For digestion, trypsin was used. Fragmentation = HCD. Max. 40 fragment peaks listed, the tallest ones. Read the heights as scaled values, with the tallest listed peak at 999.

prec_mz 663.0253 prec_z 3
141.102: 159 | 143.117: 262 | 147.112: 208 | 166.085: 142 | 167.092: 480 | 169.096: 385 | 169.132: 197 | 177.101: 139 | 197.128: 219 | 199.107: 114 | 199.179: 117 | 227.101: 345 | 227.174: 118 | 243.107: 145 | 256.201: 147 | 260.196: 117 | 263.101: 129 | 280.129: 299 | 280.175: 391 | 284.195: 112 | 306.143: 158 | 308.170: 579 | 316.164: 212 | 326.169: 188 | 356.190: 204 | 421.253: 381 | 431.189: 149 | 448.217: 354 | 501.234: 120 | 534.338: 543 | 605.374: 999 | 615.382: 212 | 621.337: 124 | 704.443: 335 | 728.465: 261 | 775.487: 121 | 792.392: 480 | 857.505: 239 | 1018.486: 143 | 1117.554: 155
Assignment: HIADLAGNPEVILPVPAFN (prob. 90%)
Modified residues: none
Calculated mass: 1986.0575 Da
Precursor mass error: -1.7 ppm
Share of listed intensity explained: 19%
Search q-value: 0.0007
Order not shown by the fragments: H1-A6, G7-N8, P9-E10, I12-V15, P16-A17, F18-N19
Peak assignments:
- b8, 792.39
- y4, 448.22
- y2, 280.13
- b11, 1117.55
- y4-NH3, 431.19
- b10, 1018.49
- y2-NH3, 263.10
- b6, 621.34
- b10-NH3++, 501.23